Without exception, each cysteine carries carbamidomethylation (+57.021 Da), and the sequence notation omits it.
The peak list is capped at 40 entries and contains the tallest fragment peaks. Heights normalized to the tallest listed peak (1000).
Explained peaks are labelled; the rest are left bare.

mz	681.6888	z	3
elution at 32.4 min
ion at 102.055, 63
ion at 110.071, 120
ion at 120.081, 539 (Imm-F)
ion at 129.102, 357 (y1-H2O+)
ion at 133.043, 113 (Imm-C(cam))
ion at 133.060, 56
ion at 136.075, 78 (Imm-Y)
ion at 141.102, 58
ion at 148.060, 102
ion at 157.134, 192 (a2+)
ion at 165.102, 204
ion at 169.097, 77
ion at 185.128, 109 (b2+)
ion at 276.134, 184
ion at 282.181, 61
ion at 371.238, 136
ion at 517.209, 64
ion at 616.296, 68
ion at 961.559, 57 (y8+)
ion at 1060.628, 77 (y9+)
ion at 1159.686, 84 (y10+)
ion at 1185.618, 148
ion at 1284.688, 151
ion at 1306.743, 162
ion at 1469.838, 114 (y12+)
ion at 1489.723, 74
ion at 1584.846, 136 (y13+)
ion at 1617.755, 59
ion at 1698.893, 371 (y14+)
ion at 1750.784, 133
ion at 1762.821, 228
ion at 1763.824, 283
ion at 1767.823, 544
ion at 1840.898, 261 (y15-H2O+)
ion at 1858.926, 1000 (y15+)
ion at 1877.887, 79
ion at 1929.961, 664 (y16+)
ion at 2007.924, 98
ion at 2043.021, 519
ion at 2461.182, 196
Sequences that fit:
#1 IACNDYFVVNMKQKGKK (99%)
Mods: only the fixed ones
Theoretical neutral mass: 2042.0441 Da
Precursor mass error: +0.2 ppm
Cleavages seen: 8 of 16
Taxon: Mus musculus
Observed mass: 2042.045 Da

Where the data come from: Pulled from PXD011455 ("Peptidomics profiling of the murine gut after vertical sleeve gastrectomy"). The sample analysed here came from Mus musculus. Conditions of this sample: extract: 80% acetonitrile supernatant, HLB solid phase extraction, reduced and alkylated peptides. Peptides analyzed as is, no protease digest. Source instrument: Q Exactive.